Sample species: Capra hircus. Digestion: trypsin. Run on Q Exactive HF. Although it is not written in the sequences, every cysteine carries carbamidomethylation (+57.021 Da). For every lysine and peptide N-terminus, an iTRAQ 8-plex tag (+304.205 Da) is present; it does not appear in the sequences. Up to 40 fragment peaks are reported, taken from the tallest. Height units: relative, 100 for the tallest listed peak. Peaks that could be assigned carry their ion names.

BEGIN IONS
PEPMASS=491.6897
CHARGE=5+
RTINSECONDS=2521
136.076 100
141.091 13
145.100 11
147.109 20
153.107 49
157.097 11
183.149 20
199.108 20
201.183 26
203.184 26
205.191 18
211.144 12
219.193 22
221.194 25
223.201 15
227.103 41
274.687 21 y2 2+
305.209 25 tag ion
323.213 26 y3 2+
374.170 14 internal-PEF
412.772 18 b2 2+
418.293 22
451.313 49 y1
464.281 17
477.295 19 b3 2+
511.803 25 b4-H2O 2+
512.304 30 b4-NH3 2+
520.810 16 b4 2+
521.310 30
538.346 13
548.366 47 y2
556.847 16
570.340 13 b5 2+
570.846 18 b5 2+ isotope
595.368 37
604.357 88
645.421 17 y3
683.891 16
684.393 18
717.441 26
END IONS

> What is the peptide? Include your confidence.
SKESVPEFPLSPPK [firm]

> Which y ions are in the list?
y1, y2 and y3.

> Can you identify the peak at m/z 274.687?
mz=274.687; ion=y2 2+; description=the last 2 residues (PK), charge 2+

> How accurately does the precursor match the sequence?
A theoretical m/z of 491.6932 puts the error at -7.2 ppm.

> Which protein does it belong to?
Stathmin (A0A8C2NA39), residues 28 to 41 (not unique: other genes encoding it, 2).